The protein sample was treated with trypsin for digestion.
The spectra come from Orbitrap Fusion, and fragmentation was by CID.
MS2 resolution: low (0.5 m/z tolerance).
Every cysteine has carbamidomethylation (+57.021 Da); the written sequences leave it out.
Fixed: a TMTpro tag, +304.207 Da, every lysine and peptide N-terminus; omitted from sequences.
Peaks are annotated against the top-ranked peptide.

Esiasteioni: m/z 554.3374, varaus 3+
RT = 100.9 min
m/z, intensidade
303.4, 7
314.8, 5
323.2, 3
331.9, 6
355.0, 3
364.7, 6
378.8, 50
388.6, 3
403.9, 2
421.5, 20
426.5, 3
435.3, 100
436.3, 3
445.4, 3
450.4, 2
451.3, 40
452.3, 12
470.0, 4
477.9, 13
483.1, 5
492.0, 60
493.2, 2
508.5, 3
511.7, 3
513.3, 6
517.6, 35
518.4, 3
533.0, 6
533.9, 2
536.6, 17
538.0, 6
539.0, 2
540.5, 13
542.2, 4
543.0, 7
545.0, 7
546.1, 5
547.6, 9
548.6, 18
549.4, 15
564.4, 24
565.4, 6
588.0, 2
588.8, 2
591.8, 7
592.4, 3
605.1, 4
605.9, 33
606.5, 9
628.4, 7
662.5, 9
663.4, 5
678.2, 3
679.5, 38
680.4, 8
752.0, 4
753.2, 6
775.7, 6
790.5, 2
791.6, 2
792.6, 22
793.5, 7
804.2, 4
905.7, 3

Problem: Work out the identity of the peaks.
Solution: [(451.3, "y1 +K"), (564.4, "y2 +L"), (679.5, "y3 +D"), (792.6, "y4 +L"), (905.7, "y5 +L"), (517.6, "y6^2 +Q"), (513.3, "b2 +AH"), (628.4, "b3 +D"), (378.8, "b4^2 +Q"), (435.3, "b5^2 +L"), (492.0, "b6^2 +L"), (605.9, "b8^2 +DL"), (662.5, "y3-NH3"), (540.5, "b7-H2O^2"), (548.6, "precursor-H2O^3"), (452.3, "y1+i"), (565.4, "y2+i"), (663.4, "y3-NH3+i"), (680.4, "y3+i"), (793.5, "y4+i")]

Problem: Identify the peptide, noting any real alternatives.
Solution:
- AHDQLLDLK (0.99)

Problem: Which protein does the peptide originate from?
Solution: Very large A-kinase anchor protein (CRYBG3, Q68DQ2), residues 1185 to 1193.

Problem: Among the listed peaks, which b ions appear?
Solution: b2, b3, b4, b5, b6 and b8.